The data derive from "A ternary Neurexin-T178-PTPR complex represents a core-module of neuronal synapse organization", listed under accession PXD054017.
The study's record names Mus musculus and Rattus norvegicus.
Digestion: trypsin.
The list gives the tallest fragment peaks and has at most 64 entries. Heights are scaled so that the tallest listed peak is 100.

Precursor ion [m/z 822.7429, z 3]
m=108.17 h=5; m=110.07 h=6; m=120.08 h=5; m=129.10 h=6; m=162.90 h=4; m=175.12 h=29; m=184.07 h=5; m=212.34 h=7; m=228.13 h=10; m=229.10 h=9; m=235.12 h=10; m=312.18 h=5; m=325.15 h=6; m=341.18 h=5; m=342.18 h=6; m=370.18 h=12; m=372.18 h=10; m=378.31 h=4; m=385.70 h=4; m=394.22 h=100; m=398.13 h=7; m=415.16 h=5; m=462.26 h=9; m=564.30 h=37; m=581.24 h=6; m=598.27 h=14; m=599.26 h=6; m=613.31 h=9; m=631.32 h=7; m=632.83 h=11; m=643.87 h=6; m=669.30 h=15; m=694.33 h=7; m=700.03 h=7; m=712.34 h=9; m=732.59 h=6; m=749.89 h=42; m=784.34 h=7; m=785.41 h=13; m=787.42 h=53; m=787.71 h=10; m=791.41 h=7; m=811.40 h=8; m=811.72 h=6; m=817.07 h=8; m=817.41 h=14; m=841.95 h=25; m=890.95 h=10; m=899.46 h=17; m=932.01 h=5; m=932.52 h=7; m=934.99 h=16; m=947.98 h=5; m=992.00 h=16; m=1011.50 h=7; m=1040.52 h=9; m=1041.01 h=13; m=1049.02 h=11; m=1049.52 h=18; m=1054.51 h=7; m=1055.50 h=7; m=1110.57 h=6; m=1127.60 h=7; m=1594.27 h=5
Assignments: 110.07 is immonium H, 175.12 is y1, 228.13 is internal LN, 229.10 is a2, 235.12 is internal PH, 341.18 is internal PKD, 342.18 is a3, 370.18 is b3, 372.18 is internal PHH, 385.70 is y6-NH3 2+, 394.22 is y6 2+, 415.16 is internal NNAD, 462.26 is y3, 564.30 is y9 2+, 581.24 is b5-NH3, 598.27 is b5, 613.31 is internal PVEMR, 632.83 is y10 2+, 669.30 is b6, 749.89 is y12 2+, 784.34 is b7, 785.41 is y13 2+, 787.42 is y6, 817.07 is precursor-NH3 3+, 817.41 is precursor-NH3 3+ iso1, 841.95 is y14 2+, 890.95 is y15-NH3 2+, 899.46 is y15 2+, 934.99 is y16 2+, 992.00 is y17 2+, 1040.52 is y18-NH3 2+, 1041.01 is y18-NH3 2+ iso1, 1049.02 is y18 2+, 1049.52 is y18 2+ iso1, 1110.57 is y9-NH3, 1127.60 is y9
Top candidate: C[Pyro-carbamidomethyl]LLNNADLAPHHPKDPVEMRR
Confidence in the match: favoured, 70%
Other candidates: something else (outside chance, 30%)